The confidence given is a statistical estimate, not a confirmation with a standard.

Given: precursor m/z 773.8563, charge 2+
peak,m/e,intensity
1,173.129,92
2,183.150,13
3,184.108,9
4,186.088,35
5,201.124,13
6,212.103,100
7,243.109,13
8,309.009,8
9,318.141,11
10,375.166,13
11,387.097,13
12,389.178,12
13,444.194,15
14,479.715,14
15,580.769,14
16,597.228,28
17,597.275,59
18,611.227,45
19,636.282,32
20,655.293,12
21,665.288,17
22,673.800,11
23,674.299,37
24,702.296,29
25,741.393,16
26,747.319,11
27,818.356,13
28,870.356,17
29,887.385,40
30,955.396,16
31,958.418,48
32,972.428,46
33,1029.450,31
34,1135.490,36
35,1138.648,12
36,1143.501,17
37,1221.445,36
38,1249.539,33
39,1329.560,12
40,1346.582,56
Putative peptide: SIPNYNNFHAAGGQG
Reliability: 99%
Formula: C67H95N21O22; Monoisotopic mass: 1545.6961 Da; Mass error: +1.3 ppm; Bond coverage: 7 of 14; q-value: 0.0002; From protein: Tyrosine-protein kinase Fyn (Fyn, P39688); Position in protein: 46-60; Species: Mus musculus
Fragment matches: 173.129 is a2, 186.088 is y2-H2O, 201.124 is b2, 243.109 is y3-H2O, 318.141 is y4, 375.166 is internal-PNY, 389.178 is y5, 597.275 is y7, 665.288 is y13-NH3^2, 673.800 is y13^2, 955.396 is y10-NH3, 972.428 is y10, 1135.490 is y11, 1249.539 is y12, 1329.560 is y13-NH3, 1346.582 is y13

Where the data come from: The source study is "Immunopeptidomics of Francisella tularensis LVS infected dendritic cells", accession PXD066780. Was there a digestion step? No, the peptides were measured without protease treatment. The experiment used Q Exactive as its mass spectrometer.